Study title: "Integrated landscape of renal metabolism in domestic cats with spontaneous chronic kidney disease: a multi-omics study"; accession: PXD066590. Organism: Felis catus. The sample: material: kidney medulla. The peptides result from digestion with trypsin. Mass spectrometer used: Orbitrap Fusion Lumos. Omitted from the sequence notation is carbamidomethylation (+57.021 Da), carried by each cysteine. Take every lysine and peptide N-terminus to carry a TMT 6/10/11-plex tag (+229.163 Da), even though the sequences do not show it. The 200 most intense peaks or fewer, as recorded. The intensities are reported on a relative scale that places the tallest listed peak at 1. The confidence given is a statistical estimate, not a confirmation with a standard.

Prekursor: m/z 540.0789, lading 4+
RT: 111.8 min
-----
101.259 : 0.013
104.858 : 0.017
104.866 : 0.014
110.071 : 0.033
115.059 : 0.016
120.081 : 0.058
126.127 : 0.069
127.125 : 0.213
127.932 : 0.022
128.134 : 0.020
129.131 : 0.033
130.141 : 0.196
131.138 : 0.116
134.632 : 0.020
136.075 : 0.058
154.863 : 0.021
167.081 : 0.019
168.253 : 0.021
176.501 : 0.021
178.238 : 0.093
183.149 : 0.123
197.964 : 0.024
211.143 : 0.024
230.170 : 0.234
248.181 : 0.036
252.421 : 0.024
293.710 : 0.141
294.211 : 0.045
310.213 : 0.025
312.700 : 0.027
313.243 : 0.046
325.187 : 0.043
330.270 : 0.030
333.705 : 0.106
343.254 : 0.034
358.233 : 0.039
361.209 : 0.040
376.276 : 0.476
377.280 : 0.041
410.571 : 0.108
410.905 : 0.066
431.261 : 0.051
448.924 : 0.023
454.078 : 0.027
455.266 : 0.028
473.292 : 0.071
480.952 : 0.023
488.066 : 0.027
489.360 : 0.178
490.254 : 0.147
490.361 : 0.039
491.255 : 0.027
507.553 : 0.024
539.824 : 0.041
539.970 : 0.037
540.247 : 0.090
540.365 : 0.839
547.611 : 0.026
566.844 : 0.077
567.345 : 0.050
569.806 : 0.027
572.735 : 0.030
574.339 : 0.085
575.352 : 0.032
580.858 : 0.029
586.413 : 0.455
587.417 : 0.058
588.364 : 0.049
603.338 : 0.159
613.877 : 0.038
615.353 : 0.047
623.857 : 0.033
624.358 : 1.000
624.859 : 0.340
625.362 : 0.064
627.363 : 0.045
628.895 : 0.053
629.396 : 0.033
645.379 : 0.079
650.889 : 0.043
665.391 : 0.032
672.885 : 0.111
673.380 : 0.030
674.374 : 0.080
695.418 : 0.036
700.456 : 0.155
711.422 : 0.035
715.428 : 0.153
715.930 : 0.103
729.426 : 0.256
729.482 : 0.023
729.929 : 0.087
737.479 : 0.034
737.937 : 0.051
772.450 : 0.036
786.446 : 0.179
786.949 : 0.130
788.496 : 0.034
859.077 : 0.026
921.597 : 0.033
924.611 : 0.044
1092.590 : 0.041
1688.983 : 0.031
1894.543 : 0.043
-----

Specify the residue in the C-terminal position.
The residue is lysine (K).

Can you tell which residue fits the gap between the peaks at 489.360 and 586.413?
Subtraction gives 97.053, which matches the residue mass of proline (P) (97.053).

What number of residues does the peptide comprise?
Residue count: 13.

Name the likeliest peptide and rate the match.
#1 MEIATKDPLNPIK	99%

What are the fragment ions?
624.358	b7^2
376.276	y1
586.413	y3
624.859	b7^2+i
729.426	b9^2
230.170	tag ion
127.125	reporter
130.141	reporter
786.446	b10^2
489.360	y2
603.338	b3
700.456	y4
490.254	b2
293.710	y3^2
786.949	b10^2+i
183.149	internal-PL-CO
131.138	reporter
672.885	b8^2
729.929	b9^2+i
574.339	internal-TKD
674.374	b4
645.379	internal-ATKD
566.844	b6^2
473.292	internal-KD
126.127	reporter
625.362	b7^2+2i
587.417	y3+i
567.345	b6^2+i
615.353	b7-H2O^2
294.211	y3^2+i
325.187	internal-PLN
377.280	y1+i
361.209	b1
490.361	y2+i
129.131	reporter
673.380	b8^2+i
491.255	b2+i
211.143	internal-PL
128.134	reporter

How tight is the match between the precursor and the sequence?
Taking 540.0785 as the calculated m/z, the error equals +0.8 ppm.